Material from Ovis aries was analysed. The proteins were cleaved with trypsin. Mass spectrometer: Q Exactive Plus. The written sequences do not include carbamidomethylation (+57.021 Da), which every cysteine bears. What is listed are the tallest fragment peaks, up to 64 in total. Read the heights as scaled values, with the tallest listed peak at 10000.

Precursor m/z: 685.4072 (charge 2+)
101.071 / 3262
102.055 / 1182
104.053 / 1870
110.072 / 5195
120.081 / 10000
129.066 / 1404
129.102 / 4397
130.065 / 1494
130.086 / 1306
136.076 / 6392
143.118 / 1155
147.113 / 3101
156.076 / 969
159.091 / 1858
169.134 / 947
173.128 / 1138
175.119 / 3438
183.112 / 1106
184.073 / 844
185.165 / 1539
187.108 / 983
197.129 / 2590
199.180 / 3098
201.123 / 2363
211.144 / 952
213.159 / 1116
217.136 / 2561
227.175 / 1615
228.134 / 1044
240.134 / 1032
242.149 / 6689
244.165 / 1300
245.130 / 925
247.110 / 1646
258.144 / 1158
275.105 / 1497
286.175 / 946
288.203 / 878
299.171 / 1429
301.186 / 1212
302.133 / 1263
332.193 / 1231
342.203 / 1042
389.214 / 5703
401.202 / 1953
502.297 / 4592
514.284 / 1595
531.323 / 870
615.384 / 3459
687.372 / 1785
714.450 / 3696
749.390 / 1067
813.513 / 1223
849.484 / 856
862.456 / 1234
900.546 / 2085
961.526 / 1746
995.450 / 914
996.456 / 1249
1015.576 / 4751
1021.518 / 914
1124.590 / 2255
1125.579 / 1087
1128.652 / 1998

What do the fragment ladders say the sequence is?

The precursor ion (m/z 685.4072, charge 2+) has a neutral mass of 1368.800 Da.

Start at 19.018 (water plus a proton) and follow the y series from the C-terminus:
y1 147.113: +128.095 = K
y3 332.193: +185.080 = a gap consistent with A + N, or G + Q
y4 389.214: +57.021 = G
y5 502.297: +113.083 = L/I
y6 615.384: +113.087 = L/I
y7 714.450: +99.066 = V
y8 813.513: +99.063 = V
y9 900.546: +87.033 = S
y10 1015.576: +115.030 = D
y11 1128.652: +113.076 = L/I
Step from the final y ion to the whole peptide (MH+): 241.16 = a gap consistent with L/I + Q

Series: b; read from: N-terminus; start: a proton (1.007):
b? 129.066: +128.059 = a gap consistent with Q, or A + G
b? 242.149: +113.083 = L/I

These steps get as far as <128.059>LLDSVVLLG<185.080>K, leaving the gaps open. Read L as L or I.

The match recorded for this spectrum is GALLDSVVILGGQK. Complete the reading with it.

The gap of 128.059 is GA, calculated 128.059.
The gap of 185.080 is GQ, calculated 185.080.
Total: 1368.798 Da calculated, 1368.800 Da from the precursor.

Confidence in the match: 0.99
Labelled peaks:
147.113,y1+ +K
332.193,y3+ +GQ
389.214,y4+ +G
502.297,y5+ +L
615.384,y6+ +I
714.450,y7+ +V
813.513,y8+ +V
900.546,y9+ +S
1015.576,y10+ +D
1128.652,y11+ +L
129.066,b2+ +GA
242.149,b3+ +L
129.102,y1-H2O+
130.086,y1-NH3+
258.144,y2-NH3+
101.071,a2+
228.134,internal LGG
286.175,internal SVV
302.133,internal DSV
342.203,internal LLD
401.202,internal DSVV